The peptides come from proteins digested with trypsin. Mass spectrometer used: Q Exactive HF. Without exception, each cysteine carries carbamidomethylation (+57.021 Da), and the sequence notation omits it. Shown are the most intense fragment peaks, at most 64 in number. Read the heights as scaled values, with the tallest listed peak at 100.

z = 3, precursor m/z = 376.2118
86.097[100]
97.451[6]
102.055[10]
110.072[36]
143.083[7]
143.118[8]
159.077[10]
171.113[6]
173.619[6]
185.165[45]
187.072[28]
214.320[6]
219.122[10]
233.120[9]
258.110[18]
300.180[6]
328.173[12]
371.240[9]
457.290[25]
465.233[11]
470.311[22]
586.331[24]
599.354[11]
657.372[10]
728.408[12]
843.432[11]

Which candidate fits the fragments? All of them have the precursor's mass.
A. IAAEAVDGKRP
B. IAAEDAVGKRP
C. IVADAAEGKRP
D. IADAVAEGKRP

C. Number of matched b and y ions: 1 for A, 1 for B, 5 for C and 3 for D.

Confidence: 0.99
Peaks accounted for:
m/z 86.097: imm L/I
m/z 102.055: imm E
m/z 143.083: internal AA
m/z 143.118: internal VA-CO
m/z 159.077: internal AD-CO
m/z 171.113: internal VA
m/z 185.165: a2
m/z 187.072: internal AD
m/z 258.110: internal ADA
m/z 457.290: y4
m/z 586.331: y5
m/z 657.372: y6
m/z 728.408: y7
m/z 843.432: y8